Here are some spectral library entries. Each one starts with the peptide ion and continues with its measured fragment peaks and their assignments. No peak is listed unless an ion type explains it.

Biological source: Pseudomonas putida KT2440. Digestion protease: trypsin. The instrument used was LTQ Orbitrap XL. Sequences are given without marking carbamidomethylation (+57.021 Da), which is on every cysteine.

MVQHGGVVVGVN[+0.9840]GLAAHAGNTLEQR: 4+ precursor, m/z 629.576
303.179: 85 (y2+)
513.259: 132 (y9++)
584.297: 89 (y11++)
669.345: 162 (y13++)
681.349: 37 (a7+)
709.344: 591 (b7+)
718.352: 41 (y14-NH3++)
726.860: 999 (y14++)
804.910: 461 (y16++)
808.412: 570 (b8+)
817.411: 297 (y7+)
854.442: 38 (y17++)
888.453: 339 (y8+)
964.504: 327 (b10+)
1025.516: 246 (y9+)
1096.551: 81 (y10+)
Match probability: 98%